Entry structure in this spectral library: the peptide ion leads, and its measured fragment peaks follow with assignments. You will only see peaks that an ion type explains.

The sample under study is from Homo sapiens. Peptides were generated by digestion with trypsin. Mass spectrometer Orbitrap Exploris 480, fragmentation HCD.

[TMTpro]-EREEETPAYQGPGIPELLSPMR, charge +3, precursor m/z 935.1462
136.076 48 Imm-Y
155.082 30 GP internal
169.097 10 PA internal
175.119 27 y1
181.097 6 TP-H2O internal
199.108 8 TP internal
212.103 15 GPG internal
227.103 19 PE internal
268.166 5 PGI internal
305.215 23 intact tag
340.187 17 IPE internal
386.186 13 y3-NH3
403.212 12 y3
453.271 7 IPEL internal
473.218 8 y4-NH3
489.247 6 b5 2+
490.245 14 y4
539.771 7 b6 2+
603.330 10 y5
623.815 32 b8 2+
705.346 12 b9 2+
716.412 27 y6
769.377 17 b10 2+
797.887 14 b11 2+
845.457 8 y7
925.485 7 y8-NH3
942.507 100 y8
977.485 9 b5
1055.597 6 y9
1061.513 7 b6-NH3
1078.534 6 b6
1112.613 11 y10
1209.666 24 y11
1218.628 15 a8
1246.620 14 b8
1266.690 37 y12
1377.724 8 y13-NH3
1381.696 16 a9
1394.748 12 y13
1409.693 10 b9
1566.781 7 a11
1594.770 7 b11
Probability: 0.99

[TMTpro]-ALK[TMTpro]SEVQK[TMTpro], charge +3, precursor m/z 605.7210
305.215 100 intact tag
348.257 21 a1
376.252 60 b1
451.320 72 y1
489.336 25 b2
562.351 13 y2-NH3
569.360 21 b5 2+
579.379 35 y2
618.894 8 b6 2+
678.448 24 y3
807.490 17 y4
894.521 34 y5
Probability: 0.99